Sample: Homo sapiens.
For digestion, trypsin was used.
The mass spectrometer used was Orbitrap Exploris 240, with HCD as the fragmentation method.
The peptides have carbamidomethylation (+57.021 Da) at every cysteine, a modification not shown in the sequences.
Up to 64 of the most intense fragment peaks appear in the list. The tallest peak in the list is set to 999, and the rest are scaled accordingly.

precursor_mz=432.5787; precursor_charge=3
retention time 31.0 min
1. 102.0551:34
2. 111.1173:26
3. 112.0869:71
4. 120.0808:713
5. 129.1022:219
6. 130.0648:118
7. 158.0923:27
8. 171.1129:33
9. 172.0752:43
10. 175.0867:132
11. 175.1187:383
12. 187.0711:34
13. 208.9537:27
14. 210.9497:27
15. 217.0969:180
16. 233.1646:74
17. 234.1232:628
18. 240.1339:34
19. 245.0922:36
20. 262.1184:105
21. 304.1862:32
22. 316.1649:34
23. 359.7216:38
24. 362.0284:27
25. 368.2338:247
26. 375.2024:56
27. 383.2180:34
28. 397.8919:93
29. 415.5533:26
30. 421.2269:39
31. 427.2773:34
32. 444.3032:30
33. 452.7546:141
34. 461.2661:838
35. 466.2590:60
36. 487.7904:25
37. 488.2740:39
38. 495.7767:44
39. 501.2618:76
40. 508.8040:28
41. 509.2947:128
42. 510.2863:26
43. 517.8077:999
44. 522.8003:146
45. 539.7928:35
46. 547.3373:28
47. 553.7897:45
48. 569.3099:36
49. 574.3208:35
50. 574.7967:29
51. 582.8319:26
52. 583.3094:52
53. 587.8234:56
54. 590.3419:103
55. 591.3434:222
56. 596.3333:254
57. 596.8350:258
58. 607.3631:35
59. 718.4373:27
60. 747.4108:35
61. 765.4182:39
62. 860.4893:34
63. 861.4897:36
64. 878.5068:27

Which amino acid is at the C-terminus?
R (arginine).

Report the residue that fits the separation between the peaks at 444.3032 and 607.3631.
The gap is 163.0599, which matches tyrosine (Y), residue mass 163.0633.

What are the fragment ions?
[(175.1187, "y1"), (444.3032, "y3"), (607.3631, "y4"), (304.1862, "y4^2"), (368.2338, "y5^2"), (461.2661, "y7^2"), (517.8077, "y8^2"), (591.3434, "y9^2"), (262.1184, "b2"), (375.2024, "b3"), (158.0923, "y1-NH3"), (427.2773, "y3-NH3"), (590.3419, "y4-NH3"), (718.4373, "y5-NH3"), (359.7216, "y5-NH3^2"), (452.7546, "y7-NH3^2"), (508.8040, "y8-H2O^2"), (509.2947, "y8-NH3^2"), (582.8319, "y9-NH3^2"), (245.0922, "b2-NH3"), (234.1232, "a2"), (171.1129, "LG internal"), (187.0711, "GE internal"), (102.0551, "imm E"), (112.0869, "imm R-NH3"), (120.0808, "imm F")]

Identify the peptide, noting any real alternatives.
NFLGEKYIRR (prob. 99%)

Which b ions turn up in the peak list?
b2 and b3.

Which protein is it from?
Large ribosomal subunit protein uL6 (RPL9, P32969), residues 116 to 125.

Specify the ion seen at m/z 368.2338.
m/z 368.2338 is labelled y5^2, which refers to the last 5 residues (KYIRR), charge 2+.

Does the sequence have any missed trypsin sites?
The number of missed sites is 2: after K6 and R9.